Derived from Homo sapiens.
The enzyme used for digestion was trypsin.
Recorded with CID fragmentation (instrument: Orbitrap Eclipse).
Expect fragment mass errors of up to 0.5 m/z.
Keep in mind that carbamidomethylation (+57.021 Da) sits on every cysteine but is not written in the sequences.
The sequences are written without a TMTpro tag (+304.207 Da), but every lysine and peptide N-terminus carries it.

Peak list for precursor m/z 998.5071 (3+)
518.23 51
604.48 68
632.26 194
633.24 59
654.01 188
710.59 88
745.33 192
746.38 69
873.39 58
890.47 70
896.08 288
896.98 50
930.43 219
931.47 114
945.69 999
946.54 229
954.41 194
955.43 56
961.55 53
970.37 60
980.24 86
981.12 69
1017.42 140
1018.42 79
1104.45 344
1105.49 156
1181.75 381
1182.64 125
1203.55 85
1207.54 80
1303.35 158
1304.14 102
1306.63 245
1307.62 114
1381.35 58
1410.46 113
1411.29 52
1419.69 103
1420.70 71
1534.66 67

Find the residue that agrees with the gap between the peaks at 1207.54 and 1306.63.
A residue mass of 99.07, that of valine (V), matches the observed gap of 99.09.

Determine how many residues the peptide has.
Residues: 24.

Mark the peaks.
518.23	y4
632.26	y5
633.24	y5 iso1
654.01	b9++
710.59	b10++
745.33	y6
746.38	y6 iso1
873.39	y7
890.47	b5
896.08	b13++
930.43	y8
931.47	y8 iso1
945.69	b14++
961.55	b6
980.24	b15-H2O++
1017.42	y9
1018.42	y9 iso1
1104.45	y10
1105.49	y10 iso1
1181.75	b19++
1203.55	y11
1207.54	b8
1303.35	b21++
1306.63	b9
1307.62	b9 iso1
1410.46	b23++
1419.69	b10
1420.70	b10 iso1
1534.66	b11

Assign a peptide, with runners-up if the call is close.
TLEEIADMVLDQQVSSGQLNEDVR 99%

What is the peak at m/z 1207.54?
m/z 1207.54 is assigned as b8, that is, the first 8 residues (TLEEIADM), charge 1+.

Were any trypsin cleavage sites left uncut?
None were missed.

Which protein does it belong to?
Sodium-driven chloride bicarbonate exchanger (SLC4A10, Q6U841), residues 187 to 210.

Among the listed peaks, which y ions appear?
y4, y5, y6, y7, y8, y9, y10 and y11.